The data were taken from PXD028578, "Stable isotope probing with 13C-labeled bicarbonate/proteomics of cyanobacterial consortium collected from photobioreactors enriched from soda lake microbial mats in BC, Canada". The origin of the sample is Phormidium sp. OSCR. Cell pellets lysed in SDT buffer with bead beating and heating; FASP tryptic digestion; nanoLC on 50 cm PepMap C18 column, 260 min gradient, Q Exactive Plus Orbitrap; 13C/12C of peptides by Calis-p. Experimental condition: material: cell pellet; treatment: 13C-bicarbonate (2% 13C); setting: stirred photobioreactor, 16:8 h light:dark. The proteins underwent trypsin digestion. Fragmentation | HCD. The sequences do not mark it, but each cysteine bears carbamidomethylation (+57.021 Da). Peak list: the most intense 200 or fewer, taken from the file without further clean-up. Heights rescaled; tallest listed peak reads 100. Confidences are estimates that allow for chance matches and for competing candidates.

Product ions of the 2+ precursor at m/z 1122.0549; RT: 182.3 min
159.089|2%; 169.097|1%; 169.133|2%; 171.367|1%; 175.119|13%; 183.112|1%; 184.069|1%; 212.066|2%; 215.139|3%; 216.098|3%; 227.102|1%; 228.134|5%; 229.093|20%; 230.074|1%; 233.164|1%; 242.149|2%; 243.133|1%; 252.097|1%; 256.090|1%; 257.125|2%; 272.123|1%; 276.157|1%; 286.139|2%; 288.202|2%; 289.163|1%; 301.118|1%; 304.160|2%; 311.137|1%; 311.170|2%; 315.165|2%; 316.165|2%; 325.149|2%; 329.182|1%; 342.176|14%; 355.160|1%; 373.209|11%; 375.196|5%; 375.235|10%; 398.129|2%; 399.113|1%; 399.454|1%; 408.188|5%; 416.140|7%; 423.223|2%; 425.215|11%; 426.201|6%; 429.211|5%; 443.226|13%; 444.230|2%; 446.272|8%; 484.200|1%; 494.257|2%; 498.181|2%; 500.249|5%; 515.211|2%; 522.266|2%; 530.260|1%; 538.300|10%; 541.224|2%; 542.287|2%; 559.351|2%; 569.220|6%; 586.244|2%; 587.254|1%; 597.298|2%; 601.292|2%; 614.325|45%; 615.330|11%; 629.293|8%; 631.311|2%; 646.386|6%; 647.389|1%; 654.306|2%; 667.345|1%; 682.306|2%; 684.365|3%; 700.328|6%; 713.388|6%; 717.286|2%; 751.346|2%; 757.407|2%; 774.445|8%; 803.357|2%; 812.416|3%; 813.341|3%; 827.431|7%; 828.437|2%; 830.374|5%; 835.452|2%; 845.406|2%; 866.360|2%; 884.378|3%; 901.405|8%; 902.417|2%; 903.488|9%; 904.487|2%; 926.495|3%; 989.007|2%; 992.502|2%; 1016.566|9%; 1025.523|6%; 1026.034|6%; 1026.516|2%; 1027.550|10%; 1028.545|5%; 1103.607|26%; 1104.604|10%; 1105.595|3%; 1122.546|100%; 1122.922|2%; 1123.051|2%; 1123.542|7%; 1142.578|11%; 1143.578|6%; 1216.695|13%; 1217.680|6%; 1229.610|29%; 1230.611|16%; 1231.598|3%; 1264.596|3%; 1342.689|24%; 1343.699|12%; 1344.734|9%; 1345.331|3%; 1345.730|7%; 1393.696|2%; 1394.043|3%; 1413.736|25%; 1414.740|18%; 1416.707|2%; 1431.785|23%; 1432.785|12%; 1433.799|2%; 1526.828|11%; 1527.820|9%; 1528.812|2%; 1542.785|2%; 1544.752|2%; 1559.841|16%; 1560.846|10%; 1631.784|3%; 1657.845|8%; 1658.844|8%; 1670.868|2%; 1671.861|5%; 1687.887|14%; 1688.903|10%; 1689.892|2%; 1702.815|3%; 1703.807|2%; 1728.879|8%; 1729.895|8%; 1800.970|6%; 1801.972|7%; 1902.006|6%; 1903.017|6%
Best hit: NGEDVAMLAISDTVNVPAAAER
Probability: 0.99
Mods: none
Monoisotopic mass: 2242.0900 Da
Precursor mass error: +2.4 ppm
Backbone bonds with an ion: 17 of 21
Order not shown by the fragments: N1-E3, P17-A19
Fragment ions:
614.33 → y6
1229.61 → y12
1413.74 → y14
1342.69 → y13
1414.74 → y14+i
1230.61 → y12+i
175.12 → y1
1343.70 → y13+i
1142.58 → y11
615.33 → y6+i
1526.83 → y15
1027.55 → y10
1527.82 → y15+i
1729.90 → y17+i
1728.88 → y17
1658.84 → y16+i
1657.85 → y16
901.41 → b9
416.14 → b4
827.43 → y8
569.22 → b6-NH3
1143.58 → y11+i
713.39 → y7
500.25 → y5-NH3
830.37 → b8
1028.55 → y10+i
429.21 → y4-NH3
375.20 → y3
813.34 → b8-NH3
926.50 → y9
884.38 → b9-NH3
286.14 → int DVA
828.44 → y8+i
717.29 → b7
1528.81 → y15+2i
311.17 → int NVP
315.17 → int TVN
597.30 → y6-NH3
515.21 → b5
304.16 → y2
398.13 → b4-H2O
498.18 → b5-NH3
586.24 → b6
169.10 → int PA
301.12 → b3
272.12 → int AAE
399.11 → b4-NH3